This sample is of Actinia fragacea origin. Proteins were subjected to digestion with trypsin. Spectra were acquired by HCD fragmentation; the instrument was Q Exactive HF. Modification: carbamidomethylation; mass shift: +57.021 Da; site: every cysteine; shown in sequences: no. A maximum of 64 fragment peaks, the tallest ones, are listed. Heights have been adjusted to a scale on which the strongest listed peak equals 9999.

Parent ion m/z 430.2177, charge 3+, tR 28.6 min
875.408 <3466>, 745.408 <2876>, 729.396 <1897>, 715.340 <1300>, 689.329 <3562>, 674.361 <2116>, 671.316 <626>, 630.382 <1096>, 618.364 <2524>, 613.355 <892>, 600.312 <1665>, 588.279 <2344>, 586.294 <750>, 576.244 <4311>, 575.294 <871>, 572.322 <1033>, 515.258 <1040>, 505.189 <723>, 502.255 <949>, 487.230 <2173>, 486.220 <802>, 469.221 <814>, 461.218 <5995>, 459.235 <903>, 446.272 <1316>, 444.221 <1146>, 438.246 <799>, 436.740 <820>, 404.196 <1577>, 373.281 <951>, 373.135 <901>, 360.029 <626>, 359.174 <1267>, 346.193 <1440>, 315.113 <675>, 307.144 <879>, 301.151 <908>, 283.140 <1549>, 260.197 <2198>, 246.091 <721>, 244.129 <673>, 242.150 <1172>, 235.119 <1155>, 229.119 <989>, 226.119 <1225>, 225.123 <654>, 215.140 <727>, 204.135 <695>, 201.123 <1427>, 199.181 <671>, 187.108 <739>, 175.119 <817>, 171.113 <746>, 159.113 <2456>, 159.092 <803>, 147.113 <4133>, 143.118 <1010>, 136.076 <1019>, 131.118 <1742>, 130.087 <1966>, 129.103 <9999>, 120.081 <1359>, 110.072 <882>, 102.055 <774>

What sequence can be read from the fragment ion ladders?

Precursor m/z = 430.2177, charge = 3+, neutral mass = 1287.631 Da.

Reading from the C-terminal end, the y series starts at water plus a proton (19.018):
y1 147.113: +128.095 = K
y2 307.144: +160.031 = C(+57.02)
y3 404.196: +97.052 = P
y4 461.218: +57.022 = G
y5 576.244: +115.026 = D
y6 689.329: +113.085 = L/I
y7 875.408: +186.079 = W
MH+ exceeds the last y ion by 413.23, corresponding to an unread stretch

b ladder, starting at 1.007 for a proton, read from the N-terminus:
b2 171.113: +170.106 = a gap, perhaps A + V, or G + L/I
b(n) 600.312: +429.199 = an unread stretch

Between the cleavages of b 171.113 and y 875.408, by the precursor mass: 243.12 = a gap, perhaps D + K, or R + S

That gives (170.106 Da)(243.12 Da)WLDGPCK; these steps do not settle the rest. Any L could be I.

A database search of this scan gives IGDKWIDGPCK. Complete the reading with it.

170.106 = IG (calculated 170.106)
243.12 = DK (calculated 243.122)
Whole peptide: calculated 1287.628 Da, measured 1287.631.

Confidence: 99%
Labelled peaks: 129.103 = y_1-H2O | 461.218 = y_4 | 576.244 = y_5 | 147.113 = y_1 | 689.329 = y_6 | 875.408 = y_7 | 588.279 = y_10^2+ | 487.230 = internal GDKW | 130.087 = y_1-NH3 | 600.312 = b_5 | 404.196 = y_3 | 572.322 = a_5 | 143.118 = a_2 | 502.255 = y_8^2+ | 301.151 = internal GDK | 307.144 = y_2 | 159.092 = imm W | 171.113 = b_2 | 315.113 = internal GPC | 671.316 = y_6-H2O